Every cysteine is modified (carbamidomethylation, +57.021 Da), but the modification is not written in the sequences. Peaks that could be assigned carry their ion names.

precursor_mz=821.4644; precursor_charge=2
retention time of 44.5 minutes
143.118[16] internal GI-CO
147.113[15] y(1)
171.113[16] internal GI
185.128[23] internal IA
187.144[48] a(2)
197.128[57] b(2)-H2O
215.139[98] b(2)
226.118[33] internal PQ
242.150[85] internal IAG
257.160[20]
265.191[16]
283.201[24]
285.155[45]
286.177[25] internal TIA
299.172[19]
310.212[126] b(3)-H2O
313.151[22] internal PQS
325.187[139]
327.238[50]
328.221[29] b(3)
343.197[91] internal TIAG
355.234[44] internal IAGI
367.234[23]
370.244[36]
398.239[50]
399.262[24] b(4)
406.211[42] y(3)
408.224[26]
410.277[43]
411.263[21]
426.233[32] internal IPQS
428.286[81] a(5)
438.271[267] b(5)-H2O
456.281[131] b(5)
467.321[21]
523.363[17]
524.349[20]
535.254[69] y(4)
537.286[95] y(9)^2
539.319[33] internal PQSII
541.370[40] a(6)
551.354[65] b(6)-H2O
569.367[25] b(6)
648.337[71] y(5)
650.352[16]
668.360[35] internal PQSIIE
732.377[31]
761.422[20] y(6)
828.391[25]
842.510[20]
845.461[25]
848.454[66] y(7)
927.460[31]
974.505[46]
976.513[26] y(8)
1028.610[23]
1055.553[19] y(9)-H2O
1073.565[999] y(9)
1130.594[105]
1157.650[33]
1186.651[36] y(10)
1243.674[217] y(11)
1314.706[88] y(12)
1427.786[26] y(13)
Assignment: ITIAGIPQSIIECVK
Probability: 99%
Alternative assignments: none in contention
Mods: only the fixed ones; Monoisotopic mass: 1640.9171 Da; Precursor mass error: -1.8 ppm; Bond coverage: 12 of 14; Organism: Homo sapiens; Precursor neutral mass: 1640.914 Da; Residues whose order the peaks leave open: I1-T2, C13-V14

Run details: Source organism: Homo sapiens. The sample: run type: fraction series; strain: Hep3B; material: cells; health: hepatocellular carcinoma; method: Q Exactive, data-dependent LC-MS/MS; fraction: fraction 16. The technique used to fragment the peptides was HCD.